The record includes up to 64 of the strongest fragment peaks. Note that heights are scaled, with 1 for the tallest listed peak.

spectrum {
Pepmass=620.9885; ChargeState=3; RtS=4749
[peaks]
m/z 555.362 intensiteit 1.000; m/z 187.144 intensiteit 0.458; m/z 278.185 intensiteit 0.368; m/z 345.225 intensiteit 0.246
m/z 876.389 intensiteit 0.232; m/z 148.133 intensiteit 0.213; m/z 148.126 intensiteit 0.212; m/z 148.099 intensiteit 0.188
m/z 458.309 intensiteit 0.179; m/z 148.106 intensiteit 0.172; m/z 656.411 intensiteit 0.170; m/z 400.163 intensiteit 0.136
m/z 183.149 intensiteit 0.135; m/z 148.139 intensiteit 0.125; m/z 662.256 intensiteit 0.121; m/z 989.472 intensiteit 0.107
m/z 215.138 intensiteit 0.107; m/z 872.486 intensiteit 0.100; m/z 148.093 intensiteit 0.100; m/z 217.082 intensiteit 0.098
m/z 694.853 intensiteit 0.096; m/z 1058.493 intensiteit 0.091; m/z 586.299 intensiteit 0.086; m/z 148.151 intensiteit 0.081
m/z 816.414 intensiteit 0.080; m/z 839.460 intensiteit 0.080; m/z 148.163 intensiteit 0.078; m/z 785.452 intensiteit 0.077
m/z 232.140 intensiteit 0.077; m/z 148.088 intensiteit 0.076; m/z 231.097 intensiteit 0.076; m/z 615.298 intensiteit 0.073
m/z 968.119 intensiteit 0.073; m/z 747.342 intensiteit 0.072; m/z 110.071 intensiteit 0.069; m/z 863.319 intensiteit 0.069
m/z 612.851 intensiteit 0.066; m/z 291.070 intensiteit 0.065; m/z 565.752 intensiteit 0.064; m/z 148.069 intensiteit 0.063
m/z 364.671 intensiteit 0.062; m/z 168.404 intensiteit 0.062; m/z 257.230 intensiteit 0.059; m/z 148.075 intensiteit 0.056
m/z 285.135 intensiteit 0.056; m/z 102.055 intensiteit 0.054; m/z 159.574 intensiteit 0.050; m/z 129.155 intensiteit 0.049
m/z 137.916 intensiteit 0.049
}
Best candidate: TLDFHFDISETPIIGR
ID confidence: confident
Formula: C85H129N21O26 | Matched intensity: 57% | Bond coverage: 9 of 15 | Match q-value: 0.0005 | Protein: Protein furry homolog (FRY, Q5TBA9) | Residues: 2327-2342 | Species: Homo sapiens
Assignments: y2 +GR 232.140, y3 +I 345.225, y4 +I 458.309, y5 +P 555.362, y5^2+ 278.185, y6 +T 656.411, y7 +E 785.452, y8 +S 872.486, b2 +TL 215.138, b7 876.389, b8 +I 989.472, b9-18 1058.493, a2 187.144, SE internal 217.082, ET internal 231.097, FH internal 285.135, DFH internal 400.163, imm. E 102.055, imm. H 110.071

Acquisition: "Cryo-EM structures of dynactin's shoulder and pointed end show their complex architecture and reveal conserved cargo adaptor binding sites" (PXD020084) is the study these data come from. Taxon: Homo sapiens. Sample conditions: run type: fraction series; material: purified dynactin complex from brain; treatment: BS3 crosslinking; dose: 1.5 mM BS3; time: 2 hours crosslinking at 4 °C; extract: strong cation exchange crosslink enrichment; fraction: SCX fractions 16-17. Proteolysis was carried out with trypsin. MS/MS acquired on Orbitrap Fusion Lumos.